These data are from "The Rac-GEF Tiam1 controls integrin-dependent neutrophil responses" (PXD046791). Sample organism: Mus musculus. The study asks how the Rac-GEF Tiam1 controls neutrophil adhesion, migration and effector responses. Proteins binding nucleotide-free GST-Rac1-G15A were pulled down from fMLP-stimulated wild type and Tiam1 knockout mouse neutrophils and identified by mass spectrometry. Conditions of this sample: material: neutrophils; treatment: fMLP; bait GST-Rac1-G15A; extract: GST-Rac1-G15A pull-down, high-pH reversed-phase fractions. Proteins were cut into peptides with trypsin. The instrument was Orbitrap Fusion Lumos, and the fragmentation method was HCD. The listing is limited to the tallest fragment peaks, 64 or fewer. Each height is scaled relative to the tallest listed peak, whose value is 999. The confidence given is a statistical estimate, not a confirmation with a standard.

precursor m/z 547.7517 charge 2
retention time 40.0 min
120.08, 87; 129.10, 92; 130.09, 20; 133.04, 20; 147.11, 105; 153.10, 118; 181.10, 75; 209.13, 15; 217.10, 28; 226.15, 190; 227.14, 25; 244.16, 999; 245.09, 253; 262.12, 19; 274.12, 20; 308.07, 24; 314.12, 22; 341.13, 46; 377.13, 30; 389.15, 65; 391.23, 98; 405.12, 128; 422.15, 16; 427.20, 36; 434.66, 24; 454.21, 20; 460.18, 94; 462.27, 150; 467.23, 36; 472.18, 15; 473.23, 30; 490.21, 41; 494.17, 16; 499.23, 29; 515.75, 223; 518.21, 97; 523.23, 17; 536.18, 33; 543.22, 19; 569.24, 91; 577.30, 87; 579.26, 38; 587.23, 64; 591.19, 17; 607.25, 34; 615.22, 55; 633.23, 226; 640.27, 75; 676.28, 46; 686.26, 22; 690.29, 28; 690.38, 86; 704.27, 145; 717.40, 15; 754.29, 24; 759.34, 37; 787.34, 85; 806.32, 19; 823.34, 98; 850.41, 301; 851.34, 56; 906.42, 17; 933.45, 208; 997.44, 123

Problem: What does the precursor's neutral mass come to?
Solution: Neutral mass = 2 × (m/z − 1.00728) = 1093.489 Da.

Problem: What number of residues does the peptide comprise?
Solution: 9 amino acid residues.

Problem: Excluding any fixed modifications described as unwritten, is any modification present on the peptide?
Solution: Yes. The peptide carries the following: oxidation on M2 and carbamidomethylation on C3.

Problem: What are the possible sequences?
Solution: PM(+15.99)C(+57.02)LDAFPK (prob. 99%)

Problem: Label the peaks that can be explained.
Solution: 120.08 [immonium F]; 129.10 [y1-H2O]; 130.09 [y1-NH3]; 133.04 [immonium C(cam)]; 147.11 [y1]; 181.10 [b2-CH4SO]; 217.10 [a2]; 226.15 [y2-H2O]; 227.14 [y2-NH3]; 244.16 [y2]; 245.09 [b2]; 274.12 [C(+57.02)L internal]; 308.07 [M(+15.99)C(+57.02) internal]; 341.13 [b3-CH4SO]; 377.13 [a3]; 389.15 [C(+57.02)LD internal]; 391.23 [y3]; 405.12 [b3]; 454.21 [b4-CH4SO]; 460.18 [C(+57.02)LDA internal]; 462.27 [y4]; 467.23 [y8-CH4SO²⁺]; 490.21 [a4]; 499.23 [y8²⁺]; 515.75 [p-CH4SO²⁺]; 518.21 [b4]; 536.18 [M(+15.99)C(+57.02)LD internal]; 569.24 [b5-CH4SO]; 577.30 [y5]; 615.22 [b5-H2O]; 633.23 [b5]; 640.27 [b6-CH4SO]; 676.28 [a6]; 686.26 [b6-H2O]; 690.38 [y6]; 704.27 [b6]; 787.34 [b7-CH4SO]; 823.34 [a7]; 850.41 [y7]; 851.34 [b7]; 933.45 [y8-CH4SO]; 997.44 [y8]

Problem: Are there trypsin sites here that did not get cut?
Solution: None.

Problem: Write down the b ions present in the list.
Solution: b2, b3, b4, b5, b6 and b7.

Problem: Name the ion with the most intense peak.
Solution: The peak at m/z 244.16 is assigned to y2, which represents the last 2 residues (PK), charge 1+.